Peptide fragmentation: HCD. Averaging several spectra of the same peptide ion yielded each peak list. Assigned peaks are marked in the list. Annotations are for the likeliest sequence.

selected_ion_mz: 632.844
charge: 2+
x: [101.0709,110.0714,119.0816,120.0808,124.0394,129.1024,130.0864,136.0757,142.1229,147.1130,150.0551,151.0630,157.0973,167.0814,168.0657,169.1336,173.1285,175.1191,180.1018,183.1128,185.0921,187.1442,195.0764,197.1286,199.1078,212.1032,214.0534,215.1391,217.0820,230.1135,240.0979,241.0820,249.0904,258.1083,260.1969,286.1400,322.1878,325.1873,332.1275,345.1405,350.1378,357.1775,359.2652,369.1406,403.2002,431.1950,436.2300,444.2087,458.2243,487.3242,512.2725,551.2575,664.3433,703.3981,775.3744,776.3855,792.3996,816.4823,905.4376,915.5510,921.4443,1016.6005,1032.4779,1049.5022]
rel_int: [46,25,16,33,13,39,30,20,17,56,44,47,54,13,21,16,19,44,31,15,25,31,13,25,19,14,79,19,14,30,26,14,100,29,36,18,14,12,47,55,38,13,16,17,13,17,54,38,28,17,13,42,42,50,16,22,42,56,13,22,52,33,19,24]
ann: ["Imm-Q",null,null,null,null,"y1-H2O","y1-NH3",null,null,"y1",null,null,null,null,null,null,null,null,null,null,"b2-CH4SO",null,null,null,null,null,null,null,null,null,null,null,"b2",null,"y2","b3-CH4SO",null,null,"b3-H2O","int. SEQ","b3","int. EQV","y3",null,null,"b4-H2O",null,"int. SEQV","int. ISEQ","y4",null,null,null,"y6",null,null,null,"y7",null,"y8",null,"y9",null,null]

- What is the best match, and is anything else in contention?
  TM[+15.9949]TVISEQVIK - 0.99